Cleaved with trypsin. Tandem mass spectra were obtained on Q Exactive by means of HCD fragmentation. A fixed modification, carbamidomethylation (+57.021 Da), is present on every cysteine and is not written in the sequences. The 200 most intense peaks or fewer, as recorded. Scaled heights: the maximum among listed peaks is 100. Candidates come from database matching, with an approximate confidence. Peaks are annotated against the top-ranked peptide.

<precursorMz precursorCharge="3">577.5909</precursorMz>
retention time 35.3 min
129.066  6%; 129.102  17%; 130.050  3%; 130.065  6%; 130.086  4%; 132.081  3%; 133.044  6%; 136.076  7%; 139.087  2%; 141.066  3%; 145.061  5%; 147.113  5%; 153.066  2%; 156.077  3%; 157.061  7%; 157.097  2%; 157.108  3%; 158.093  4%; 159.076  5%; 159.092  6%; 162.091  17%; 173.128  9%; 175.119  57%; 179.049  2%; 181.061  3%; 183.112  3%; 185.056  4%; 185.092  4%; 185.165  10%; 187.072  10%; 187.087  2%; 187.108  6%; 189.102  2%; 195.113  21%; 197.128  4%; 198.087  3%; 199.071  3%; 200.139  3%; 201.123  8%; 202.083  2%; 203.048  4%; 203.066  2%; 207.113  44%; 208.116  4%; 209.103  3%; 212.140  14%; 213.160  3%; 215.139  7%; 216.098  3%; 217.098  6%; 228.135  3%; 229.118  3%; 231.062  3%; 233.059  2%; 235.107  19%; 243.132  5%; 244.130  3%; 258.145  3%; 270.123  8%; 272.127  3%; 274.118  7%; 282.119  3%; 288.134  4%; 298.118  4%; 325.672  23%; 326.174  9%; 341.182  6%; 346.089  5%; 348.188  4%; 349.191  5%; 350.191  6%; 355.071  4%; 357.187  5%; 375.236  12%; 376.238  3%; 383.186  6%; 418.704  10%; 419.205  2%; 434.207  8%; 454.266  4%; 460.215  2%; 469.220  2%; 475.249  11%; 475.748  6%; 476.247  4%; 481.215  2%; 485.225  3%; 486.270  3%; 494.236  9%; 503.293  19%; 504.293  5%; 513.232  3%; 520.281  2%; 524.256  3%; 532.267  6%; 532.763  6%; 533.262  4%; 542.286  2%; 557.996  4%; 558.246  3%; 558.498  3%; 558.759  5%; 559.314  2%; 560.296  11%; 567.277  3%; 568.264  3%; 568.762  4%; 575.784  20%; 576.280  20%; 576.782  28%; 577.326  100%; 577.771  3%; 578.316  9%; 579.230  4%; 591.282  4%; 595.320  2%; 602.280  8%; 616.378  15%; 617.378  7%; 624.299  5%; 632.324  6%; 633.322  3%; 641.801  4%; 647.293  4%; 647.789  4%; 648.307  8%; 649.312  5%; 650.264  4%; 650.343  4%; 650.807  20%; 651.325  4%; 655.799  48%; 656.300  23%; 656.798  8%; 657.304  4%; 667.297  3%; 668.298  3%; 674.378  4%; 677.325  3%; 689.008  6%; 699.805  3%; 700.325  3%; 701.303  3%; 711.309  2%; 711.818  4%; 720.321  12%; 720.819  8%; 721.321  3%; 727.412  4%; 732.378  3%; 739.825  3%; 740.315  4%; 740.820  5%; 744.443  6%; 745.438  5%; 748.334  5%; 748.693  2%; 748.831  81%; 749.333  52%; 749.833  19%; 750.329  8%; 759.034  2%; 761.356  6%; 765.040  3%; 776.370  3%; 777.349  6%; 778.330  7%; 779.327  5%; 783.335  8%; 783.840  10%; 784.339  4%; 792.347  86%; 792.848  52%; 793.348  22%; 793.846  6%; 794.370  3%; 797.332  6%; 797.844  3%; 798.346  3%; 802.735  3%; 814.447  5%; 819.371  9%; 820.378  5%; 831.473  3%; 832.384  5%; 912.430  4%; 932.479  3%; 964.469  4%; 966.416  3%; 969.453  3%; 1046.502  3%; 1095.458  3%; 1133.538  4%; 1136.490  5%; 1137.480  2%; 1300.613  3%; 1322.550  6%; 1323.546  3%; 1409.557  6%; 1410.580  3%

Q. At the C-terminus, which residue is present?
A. Arginine (R).

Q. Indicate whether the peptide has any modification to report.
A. Nope.

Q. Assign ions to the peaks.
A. 175.119: y1 | 494.236: y4 | 650.343: y5 | 325.672: y5^2+ | 383.186: y6^2+ | 418.704: y7^2+ | 475.249: y8^2+ | 532.267: y9^2+ | 575.784: y10^2+ | 655.799: y11^2+ | 720.321: y12^2+ | 748.831: y13^2+ | 792.347: y14^2+ | 235.107: b2 | 157.108: y1-H2O | 158.093: y1-NH3 | 419.205: y3-H2O | 632.324: y5-H2O | 748.334: y6-NH3 | 819.371: y7-NH3 | 1046.502: y9-NH3 | 1133.538: y10-NH3 | 711.309: y12-H2O^2+ | 739.825: y13-H2O^2+ | 740.315: y13-NH3^2+ | 783.335: y14-H2O^2+ | 783.840: y14-NH3^2+ | 217.098: b2-H2O | 274.118: b3-H2O | 207.113: a2 | 145.061: internal-SG | 159.076: internal-GE-CO | 187.072: internal-GE | 200.139: internal-NL-CO | 202.083: internal-SN | 228.135: internal-NL | 133.044: imm C(cam) | 208.116: a2 isotope | 326.174: y5^2+ isotope | 475.748: y8^2+ isotope | 476.247: y8^2+ 2nd isotope | 576.280: y10^2+ isotope | 576.782: y10^2+ 2nd isotope | 633.322: y5-H2O isotope | 656.300: y11^2+ isotope | 656.798: y11^2+ 2nd isotope | 657.304: y11^2+ 3rd isotope | 720.819: y12^2+ isotope | 721.321: y12^2+ 2nd isotope | 740.820: y13-NH3^2+ isotope | 749.333: y13^2+ isotope | 749.833: y13^2+ 2nd isotope | 750.329: y13^2+ 3rd isotope | 784.339: y14-NH3^2+ isotope | 792.848: y14^2+ isotope | 793.348: y14^2+ 2nd isotope | 793.846: y14^2+ 3rd isotope | 820.378: y7-NH3 isotope

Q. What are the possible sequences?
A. FSGECSNLADRGFDR
Reliability: near certain